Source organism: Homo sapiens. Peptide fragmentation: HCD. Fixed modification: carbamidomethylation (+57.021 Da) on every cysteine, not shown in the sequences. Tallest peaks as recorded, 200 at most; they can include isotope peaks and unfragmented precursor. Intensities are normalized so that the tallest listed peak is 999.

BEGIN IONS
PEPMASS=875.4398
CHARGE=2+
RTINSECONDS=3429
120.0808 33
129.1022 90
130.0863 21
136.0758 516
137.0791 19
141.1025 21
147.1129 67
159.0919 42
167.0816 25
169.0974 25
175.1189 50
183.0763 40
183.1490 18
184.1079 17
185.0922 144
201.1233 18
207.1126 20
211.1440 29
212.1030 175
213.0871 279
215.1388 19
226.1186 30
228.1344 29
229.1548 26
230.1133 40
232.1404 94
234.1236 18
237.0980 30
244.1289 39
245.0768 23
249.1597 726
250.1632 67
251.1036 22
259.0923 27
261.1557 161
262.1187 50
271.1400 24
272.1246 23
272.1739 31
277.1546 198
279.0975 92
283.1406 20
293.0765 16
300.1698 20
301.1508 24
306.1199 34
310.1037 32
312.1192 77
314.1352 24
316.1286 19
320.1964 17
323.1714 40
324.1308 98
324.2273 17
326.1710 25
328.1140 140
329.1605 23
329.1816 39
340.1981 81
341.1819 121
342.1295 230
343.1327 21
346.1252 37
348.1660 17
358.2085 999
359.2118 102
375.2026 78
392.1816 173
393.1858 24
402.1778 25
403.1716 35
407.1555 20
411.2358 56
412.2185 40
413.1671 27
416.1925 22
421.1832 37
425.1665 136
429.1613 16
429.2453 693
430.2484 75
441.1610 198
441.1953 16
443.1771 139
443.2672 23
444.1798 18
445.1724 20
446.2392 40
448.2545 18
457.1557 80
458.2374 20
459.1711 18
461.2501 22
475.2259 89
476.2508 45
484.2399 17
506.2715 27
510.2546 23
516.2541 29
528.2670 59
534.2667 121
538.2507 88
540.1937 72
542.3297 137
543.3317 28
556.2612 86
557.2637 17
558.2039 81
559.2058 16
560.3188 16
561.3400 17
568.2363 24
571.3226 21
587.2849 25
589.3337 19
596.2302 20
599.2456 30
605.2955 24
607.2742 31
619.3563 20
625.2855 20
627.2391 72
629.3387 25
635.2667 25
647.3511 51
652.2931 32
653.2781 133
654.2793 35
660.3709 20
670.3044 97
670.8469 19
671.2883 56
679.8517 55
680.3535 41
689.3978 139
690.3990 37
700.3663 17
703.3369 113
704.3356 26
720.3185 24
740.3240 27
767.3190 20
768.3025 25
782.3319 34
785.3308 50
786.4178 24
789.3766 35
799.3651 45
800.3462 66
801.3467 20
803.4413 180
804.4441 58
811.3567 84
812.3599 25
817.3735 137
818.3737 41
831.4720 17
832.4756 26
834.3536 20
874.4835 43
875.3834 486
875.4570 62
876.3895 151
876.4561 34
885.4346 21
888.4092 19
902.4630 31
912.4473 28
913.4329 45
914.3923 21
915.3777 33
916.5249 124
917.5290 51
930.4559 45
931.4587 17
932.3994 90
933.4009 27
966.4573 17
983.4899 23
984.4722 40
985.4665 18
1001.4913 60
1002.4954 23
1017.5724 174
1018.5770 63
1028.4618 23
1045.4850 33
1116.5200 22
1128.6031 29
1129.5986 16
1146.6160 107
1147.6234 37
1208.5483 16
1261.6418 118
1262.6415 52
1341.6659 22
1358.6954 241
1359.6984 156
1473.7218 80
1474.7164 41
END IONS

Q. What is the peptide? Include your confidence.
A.
1. LYDPDETLNFIAPNK | 99%

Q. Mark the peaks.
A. immonium F 120.08, y1-18 129.10, y1-17 130.09, immonium Y 136.08, immonium Y M+1 137.08, int. AP-28 141.10, y1 147.11, int. AP 169.10, int. PN-28 184.11, int. DP-28 185.09, int. PN 212.10, int. DP 213.09, int. TL 215.14, int. LN 228.13, int. NF-28 234.12, y2-17 244.13, int. DE 245.08, a2 249.16, a2 M+1 250.16, int. YD-28 251.10, y2 261.16, int. NF 262.12, b2 277.15, int. YD 279.10, int. APN 283.14, int. DPD 328.11, int. TLN 329.18, y3-18 340.20, y3-17 341.18, int. PDE 342.13, int. PDE M+1 343.13, int. DET 346.13, y3 358.21, y3 M+1 359.21, int. LNF 375.20, b3 392.18, b3 M+1 393.19, y4-18 411.24, y4-17 412.22, y4 429.25, y4 M+1 430.25, int. PDET 443.18, int. PDET M+1 444.18, int. NFIA 446.24, int. DPDE 457.16, int. TLNF 476.25, y5 542.33, y5 M+1 543.33, int. PDETL 556.26, int. PDETL M+1 557.26, int. PDETLN 670.30, y12-18^2+ 670.85, y12^2+ 679.85, y12^2+ M+1 680.35, y6 689.40, y6 M+1 690.40, y7-17 786.42, y7 803.44, y7 M+1 804.44, b7 834.35, y8 916.52, y8 M+1 917.53, y9 1017.57, y9 M+1 1018.58, y10-18 1128.60, y10-18 M+1 1129.60, y10 1146.62, y10 M+1 1147.62, b10 1208.55, y11 1261.64, y11 M+1 1262.64, y12-17 1341.67, y12 1358.70, y12 M+1 1359.70, y13 1473.72, y13 M+1 1474.72

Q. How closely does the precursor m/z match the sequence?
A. A theoretical m/z of 875.4383 puts the error at +1.7 ppm.